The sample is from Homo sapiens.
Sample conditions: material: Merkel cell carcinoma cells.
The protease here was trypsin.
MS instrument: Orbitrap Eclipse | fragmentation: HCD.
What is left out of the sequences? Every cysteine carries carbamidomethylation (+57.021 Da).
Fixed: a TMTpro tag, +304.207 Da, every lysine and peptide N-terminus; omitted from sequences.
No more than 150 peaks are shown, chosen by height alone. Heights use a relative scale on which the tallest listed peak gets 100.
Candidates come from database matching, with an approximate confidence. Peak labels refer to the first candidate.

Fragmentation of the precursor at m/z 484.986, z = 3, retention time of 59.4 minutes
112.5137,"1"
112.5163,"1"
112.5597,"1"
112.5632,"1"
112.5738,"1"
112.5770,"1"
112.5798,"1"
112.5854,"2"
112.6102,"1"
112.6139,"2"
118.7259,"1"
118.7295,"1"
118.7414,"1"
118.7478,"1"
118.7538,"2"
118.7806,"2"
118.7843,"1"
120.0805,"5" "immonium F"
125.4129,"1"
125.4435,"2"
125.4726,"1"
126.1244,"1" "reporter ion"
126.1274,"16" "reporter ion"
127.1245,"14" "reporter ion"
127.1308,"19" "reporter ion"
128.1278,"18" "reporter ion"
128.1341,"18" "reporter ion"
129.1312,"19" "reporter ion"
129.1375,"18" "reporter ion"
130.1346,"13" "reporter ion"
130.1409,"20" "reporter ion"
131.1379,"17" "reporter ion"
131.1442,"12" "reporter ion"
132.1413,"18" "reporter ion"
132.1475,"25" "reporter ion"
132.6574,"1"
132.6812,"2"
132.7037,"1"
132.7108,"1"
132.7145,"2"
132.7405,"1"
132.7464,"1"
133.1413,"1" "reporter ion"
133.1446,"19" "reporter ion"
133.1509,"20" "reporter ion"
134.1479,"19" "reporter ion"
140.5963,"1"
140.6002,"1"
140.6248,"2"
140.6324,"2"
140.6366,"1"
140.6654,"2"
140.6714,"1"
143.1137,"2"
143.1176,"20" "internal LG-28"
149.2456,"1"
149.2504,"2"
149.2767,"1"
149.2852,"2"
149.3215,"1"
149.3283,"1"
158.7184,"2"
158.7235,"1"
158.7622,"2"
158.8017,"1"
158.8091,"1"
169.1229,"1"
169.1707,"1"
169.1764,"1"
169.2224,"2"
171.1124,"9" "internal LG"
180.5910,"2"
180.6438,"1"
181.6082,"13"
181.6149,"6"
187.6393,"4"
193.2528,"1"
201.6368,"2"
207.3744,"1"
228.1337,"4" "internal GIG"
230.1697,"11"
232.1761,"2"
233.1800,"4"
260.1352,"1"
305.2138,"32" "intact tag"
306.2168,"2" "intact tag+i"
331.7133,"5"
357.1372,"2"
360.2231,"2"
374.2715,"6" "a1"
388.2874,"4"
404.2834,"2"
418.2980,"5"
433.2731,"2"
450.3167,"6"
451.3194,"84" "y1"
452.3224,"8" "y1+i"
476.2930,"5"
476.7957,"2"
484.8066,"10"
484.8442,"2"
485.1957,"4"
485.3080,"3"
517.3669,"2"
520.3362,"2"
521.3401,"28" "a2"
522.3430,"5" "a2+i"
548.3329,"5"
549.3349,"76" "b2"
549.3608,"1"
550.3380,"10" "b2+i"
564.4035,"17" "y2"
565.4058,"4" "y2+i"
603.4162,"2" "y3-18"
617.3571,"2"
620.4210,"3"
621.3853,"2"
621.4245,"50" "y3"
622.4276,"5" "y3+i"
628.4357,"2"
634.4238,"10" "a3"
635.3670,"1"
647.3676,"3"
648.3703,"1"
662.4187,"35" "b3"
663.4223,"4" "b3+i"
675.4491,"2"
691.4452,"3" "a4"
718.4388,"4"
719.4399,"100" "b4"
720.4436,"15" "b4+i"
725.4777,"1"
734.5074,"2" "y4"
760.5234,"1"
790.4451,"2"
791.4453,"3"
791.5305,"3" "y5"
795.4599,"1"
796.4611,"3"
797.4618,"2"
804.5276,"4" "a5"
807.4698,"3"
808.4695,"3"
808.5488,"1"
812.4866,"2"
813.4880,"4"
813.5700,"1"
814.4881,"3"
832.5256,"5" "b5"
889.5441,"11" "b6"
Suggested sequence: PFLGIGLK (99%)
Modifications: only the fixed ones
Molecular formula: C58[13C]14H119N11[15N]4O15
Monoisotopic mass: 1451.9361 Da
Bonds covered: 6 of 7
Protein's organism: Homo sapiens
Precursor neutral mass: 1451.936 Da
Residues the ladder does not order: P1-F2